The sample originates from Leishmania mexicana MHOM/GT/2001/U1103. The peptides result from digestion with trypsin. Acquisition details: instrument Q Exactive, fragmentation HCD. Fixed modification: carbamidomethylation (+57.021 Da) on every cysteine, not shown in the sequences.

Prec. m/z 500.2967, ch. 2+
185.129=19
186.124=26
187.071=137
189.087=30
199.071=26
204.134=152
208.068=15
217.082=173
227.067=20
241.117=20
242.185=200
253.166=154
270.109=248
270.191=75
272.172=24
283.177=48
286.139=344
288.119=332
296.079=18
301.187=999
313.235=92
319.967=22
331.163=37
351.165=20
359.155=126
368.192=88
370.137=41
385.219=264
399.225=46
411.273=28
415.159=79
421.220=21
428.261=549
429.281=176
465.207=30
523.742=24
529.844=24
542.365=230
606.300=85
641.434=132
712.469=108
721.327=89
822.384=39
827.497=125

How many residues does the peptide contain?
The peptide is 10 residues long.

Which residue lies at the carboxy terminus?
Lysine, i.e. K.

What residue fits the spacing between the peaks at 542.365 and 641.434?
The gap is 99.069, which matches valine (V), residue mass 99.068.

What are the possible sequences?
ATDAVLKPGK 99%

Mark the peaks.
- y2-18, 186.124
- int DA, 187.071
- int TD-28, 189.087
- int TD-18, 199.071
- y2, 204.134
- int TD, 217.082
- int LK, 242.185
- b3-18, 270.109
- y3-18, 283.177
- int DAV, 286.139
- b3, 288.119
- y3, 301.187
- a4, 331.163
- b4, 359.155
- int DAVL, 399.225
- y4-18, 411.273
- y4, 429.281
- y5, 542.365
- y6, 641.434
- y7, 712.469
- y8, 827.497

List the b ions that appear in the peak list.
b3 and b4.

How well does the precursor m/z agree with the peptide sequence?
theoretical_mz=500.2953; error=+2.8 ppm.

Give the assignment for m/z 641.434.
m/z 641.434 is labelled y6, which refers to the last 6 residues (VLKPGK), charge 1+.